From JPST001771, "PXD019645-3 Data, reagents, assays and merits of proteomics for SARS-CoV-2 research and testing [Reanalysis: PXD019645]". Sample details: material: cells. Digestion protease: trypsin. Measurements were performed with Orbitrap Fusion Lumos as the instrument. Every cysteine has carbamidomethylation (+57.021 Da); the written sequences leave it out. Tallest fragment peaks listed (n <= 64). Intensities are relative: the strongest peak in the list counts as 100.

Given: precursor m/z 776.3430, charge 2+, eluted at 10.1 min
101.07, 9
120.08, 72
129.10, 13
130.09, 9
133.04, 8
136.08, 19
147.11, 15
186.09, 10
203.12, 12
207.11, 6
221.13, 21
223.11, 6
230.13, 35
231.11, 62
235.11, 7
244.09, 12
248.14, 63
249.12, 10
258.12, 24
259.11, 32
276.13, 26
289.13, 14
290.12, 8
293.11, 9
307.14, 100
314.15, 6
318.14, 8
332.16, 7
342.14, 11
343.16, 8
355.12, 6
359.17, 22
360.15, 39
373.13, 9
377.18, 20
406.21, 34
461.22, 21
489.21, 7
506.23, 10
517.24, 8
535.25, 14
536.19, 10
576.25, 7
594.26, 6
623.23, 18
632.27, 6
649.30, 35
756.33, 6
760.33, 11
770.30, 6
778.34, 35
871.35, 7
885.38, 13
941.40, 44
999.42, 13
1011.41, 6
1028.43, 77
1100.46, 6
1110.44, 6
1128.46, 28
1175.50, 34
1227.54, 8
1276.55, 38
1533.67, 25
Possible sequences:
1) QFTFSYENEVCK 0.99
Modifications: only the fixed ones
Elemental formula: C69H98N16O23S
Calculated mass: 1550.6711 Da
Precursor mass error: +0.2 ppm
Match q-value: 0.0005
Precursor neutral mass: 1550.671 Da
Order not shown by the fragments: Q1-F2
Peak identities: 101.07 a1; 120.08 immonium F; 129.10 y1-H2O; 130.09 y1-NH3; 133.04 immonium C(cam); 136.08 immonium Y; 147.11 y1; 207.11 internal FS-CO; 235.11 internal FS; 244.09 internal EN; 248.14 a2; 258.12 b2-H2O; 259.11 b2-NH3; 276.13 b2; 289.13 y2-H2O; 290.12 y2-NH3; 293.11 internal YE; 307.14 y2; 343.16 internal NEV; 355.12 internal ENE-H2O; 359.17 b3-H2O; 360.15 b3-NH3; 373.13 internal ENE; 377.18 b3; 406.21 y3; 506.23 b4-H2O; 517.24 y4-H2O; 535.25 y4; 594.26 b5-NH3; 632.27 y5-NH3; 649.30 y5; 756.33 b6-H2O; 760.33 y6-H2O; 778.34 y6; 885.38 b7-H2O; 941.40 y7; 999.42 b8-H2O; 1011.41 y8-NH3; 1028.43 y8; 1128.46 b9-H2O; 1175.50 y9; 1227.54 b10-H2O; 1276.55 y10